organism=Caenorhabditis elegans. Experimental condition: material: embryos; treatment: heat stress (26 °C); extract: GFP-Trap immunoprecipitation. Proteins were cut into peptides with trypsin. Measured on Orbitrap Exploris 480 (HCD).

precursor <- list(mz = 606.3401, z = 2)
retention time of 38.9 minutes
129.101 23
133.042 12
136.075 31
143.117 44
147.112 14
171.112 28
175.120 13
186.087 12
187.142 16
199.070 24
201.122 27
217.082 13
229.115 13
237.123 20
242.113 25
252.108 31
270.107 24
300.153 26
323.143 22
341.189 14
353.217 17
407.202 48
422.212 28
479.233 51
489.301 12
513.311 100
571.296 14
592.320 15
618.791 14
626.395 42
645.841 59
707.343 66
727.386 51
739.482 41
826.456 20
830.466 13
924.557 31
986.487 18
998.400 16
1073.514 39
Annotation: 175.120 -> y1; 513.311 -> y4; 626.395 -> y5; 739.482 -> y6; 924.557 -> y8; 217.082 -> b2; 199.070 -> b2-H2O; 270.107 -> b3-H2O
Possible sequences: {"DTAGQLIPLQR": 0.99}
Elemental formula: C52H90N16O17; Precursor mass error: -1.1 ppm; Protein: E3 ubiquitin-protein ligase UBR5 (ubr-5, G5EDT9); Protein's organism: Caenorhabditis elegans; Observed mass: 1210.666 Da; Residues whose order the peaks leave open: D1-T2, G4-Q5, P8-Q10